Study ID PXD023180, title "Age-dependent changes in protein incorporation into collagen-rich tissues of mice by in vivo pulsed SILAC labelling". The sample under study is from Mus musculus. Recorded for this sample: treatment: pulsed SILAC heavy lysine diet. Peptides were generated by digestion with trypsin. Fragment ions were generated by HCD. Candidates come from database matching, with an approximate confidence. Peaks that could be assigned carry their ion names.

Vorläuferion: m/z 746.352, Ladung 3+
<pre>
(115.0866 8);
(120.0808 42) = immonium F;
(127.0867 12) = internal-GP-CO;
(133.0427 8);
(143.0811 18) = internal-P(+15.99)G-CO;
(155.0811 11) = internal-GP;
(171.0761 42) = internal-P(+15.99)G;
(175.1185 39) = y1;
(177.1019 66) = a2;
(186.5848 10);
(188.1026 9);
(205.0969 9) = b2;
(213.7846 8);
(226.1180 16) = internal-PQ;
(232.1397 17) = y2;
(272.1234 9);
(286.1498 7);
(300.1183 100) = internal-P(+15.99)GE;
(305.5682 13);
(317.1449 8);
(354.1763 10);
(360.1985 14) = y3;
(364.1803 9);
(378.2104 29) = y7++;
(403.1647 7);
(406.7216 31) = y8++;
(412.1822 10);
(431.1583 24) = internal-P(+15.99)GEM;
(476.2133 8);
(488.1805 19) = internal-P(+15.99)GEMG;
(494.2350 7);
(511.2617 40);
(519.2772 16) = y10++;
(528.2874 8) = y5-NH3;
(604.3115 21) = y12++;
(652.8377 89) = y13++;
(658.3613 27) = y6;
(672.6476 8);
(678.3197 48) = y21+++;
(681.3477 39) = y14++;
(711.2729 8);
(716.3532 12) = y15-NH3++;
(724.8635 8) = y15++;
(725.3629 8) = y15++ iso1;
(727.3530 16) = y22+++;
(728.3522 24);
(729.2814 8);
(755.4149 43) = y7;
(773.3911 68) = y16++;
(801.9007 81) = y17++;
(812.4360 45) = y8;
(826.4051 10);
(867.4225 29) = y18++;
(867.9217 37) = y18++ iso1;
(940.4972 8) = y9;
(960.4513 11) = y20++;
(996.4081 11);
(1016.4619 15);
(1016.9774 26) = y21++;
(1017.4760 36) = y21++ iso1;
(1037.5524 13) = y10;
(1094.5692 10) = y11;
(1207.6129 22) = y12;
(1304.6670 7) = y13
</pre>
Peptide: GFP(+15.99)GEMGPSGPP(+15.99)GPQGPP(+15.99)GKQGR [moderate]
Neutral mass: 2236.034 Da